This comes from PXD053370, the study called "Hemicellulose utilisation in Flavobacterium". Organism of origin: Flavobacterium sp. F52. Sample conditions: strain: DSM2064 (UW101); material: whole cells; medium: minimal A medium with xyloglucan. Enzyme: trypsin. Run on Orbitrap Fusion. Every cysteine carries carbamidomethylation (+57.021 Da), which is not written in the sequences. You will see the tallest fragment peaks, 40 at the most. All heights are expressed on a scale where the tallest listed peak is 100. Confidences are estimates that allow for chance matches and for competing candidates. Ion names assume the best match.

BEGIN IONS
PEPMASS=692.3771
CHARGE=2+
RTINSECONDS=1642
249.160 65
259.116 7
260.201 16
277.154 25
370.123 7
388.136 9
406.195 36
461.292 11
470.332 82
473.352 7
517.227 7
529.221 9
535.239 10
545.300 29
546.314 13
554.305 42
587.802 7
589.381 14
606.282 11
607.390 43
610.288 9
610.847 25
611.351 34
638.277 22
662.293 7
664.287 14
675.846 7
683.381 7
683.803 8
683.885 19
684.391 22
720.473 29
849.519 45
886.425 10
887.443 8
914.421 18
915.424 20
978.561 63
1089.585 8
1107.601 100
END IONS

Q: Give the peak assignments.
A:
470.33 y4+
607.39 y5+
720.47 y6+
849.52 y7+
978.56 y8+
1107.60 y9+
554.31 y9++
610.85 y10++
277.15 b2+
406.20 b3+
535.24 b4+
664.29 b5+
914.42 b7+
1089.59 y9-H2O+
545.30 y9-H2O++
517.23 b4-H2O+
249.16 a2+
886.43 a7+
683.38 prec-H2O++
370.12 internal EEE-H2O
388.14 internal EEE
611.35 y10++ isotope
915.42 b7+ isotope

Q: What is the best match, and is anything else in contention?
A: YIEEEIHPILK
Assignment confidence: 0.99

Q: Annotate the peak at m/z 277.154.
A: The identity of the m/z 277.154 peak is b2+: the first 2 residues (YI), charge 1+.

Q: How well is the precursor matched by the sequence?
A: Calculated m/z: 692.3796; error: -3.6 ppm.

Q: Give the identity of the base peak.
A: m/z 1107.601 is labelled y9+, which refers to the last 9 residues (EEEIHPILK), charge 1+.